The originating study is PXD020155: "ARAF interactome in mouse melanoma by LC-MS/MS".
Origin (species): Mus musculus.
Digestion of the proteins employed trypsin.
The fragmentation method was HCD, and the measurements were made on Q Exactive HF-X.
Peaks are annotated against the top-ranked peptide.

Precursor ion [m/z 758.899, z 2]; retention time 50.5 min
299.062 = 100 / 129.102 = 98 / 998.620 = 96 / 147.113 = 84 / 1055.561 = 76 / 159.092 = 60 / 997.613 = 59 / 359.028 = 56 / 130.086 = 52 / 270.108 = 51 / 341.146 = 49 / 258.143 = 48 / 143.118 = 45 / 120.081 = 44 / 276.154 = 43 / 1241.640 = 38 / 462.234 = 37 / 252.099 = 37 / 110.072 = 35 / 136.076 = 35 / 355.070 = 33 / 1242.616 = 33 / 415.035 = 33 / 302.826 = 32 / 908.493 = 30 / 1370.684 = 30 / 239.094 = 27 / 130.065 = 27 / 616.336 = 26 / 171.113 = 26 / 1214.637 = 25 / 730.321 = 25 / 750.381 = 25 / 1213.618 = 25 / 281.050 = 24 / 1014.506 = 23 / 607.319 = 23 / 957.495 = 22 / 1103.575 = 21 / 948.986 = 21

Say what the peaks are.
F immonium (120.081); y1-H2O (129.102); y1-NH3 (130.086); a2 (143.118); y1 (147.113); W immonium (159.092); b2 (171.113); a3 (258.143); y2 (276.154); internal-DQP (341.146); y3 (462.234); y9^2+ (616.336); precursor-NH3^2+ (750.381); b8 (908.493); b9 (1055.561); y9-NH3 (1214.637); b10 (1241.640); b11 (1370.684)

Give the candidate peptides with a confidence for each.
AVDQPRQLFWEK (confidence 99%)

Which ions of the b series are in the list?
b2, b8, b9, b10 and b11.

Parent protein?
Methyl-CpG-binding domain protein 3 (Mbd3, Q9Z2D8), residues 130 to 141.

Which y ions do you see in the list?
y1, y2, y3 and y9.